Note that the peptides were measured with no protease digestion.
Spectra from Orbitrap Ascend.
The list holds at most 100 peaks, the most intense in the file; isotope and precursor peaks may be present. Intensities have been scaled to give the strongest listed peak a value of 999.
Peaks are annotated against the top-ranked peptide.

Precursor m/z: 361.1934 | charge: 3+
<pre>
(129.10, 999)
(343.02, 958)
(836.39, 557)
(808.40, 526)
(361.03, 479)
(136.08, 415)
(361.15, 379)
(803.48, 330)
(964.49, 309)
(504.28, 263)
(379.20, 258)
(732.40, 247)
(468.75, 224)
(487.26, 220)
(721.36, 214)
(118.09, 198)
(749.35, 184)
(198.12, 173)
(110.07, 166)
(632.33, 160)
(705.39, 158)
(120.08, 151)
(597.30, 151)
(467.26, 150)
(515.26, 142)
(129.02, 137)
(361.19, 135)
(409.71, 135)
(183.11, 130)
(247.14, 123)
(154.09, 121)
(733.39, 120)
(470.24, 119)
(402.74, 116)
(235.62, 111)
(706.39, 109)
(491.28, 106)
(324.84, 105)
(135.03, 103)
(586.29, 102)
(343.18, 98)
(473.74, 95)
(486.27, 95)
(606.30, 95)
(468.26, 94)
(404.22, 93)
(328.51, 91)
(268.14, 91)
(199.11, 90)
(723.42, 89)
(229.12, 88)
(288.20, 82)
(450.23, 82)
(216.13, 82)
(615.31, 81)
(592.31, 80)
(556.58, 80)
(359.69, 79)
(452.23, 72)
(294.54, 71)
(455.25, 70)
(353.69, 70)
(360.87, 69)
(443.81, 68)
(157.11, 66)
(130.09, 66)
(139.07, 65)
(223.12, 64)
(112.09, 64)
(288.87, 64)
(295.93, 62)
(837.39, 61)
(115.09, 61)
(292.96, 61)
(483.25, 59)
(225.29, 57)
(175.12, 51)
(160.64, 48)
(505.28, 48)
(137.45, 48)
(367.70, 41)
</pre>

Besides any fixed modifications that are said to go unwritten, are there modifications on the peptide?
No reportable modification.

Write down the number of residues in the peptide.
Residue count: 9.

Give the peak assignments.
118.09,y1
504.28,y4
632.33,y5
216.13,b2
379.20,b3
450.23,b4
367.70,b6^2
964.49,b8
229.12,y2-18
486.27,y4-18
615.31,y5-17
198.12,b2-18
199.11,b2-17
409.71,b7-17^2
473.74,b8-18^2
515.26,int(QRTE)
112.09,imm. R-17
136.08,imm. Y
505.28,y4 isotope

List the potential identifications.
1) KSYAQRTEV - 99%